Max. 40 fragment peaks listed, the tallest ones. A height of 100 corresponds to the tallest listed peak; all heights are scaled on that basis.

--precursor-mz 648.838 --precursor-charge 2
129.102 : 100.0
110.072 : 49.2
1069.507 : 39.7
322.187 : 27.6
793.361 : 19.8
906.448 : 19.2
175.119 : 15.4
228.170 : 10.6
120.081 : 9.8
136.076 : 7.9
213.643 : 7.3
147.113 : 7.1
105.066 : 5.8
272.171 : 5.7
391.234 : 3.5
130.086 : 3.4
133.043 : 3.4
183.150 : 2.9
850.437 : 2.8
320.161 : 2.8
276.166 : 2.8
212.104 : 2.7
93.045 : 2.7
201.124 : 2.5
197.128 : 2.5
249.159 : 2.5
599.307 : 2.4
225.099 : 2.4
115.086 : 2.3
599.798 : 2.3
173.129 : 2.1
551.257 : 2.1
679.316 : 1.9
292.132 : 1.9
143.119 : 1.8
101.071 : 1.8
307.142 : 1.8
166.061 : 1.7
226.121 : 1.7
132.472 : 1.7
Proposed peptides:
* VKYLNQNDFR (high, 99%)
Modified residues: none
Chemical formula: C58H89N17O17
Monoisotopic mass: 1295.6622 Da
Share of listed intensity explained: 42%
Bonds covered: 8 of 9
Protein match: VWFD domain-containing protein (DPMN_056666, A0A9D4HTT9)
Protein positions: 210-219
Residues the ladder does not order: N7-D8
Explained peaks: 101.071 immonium Q, 120.081 immonium F, 136.076 immonium Y, 175.119 y(1), 228.170 b(2), 322.187 y(2), 391.234 b(3), 551.257 y(4), 599.307 y(9)^2, 679.316 y(5), 793.361 y(6), 906.448 y(7), 1069.507 y(8)

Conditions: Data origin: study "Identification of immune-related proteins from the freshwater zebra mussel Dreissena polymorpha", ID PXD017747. Source species: Dreissena polymorpha. Peptides were produced with trypsin as the protease. The measurements were made on Q Exactive HF.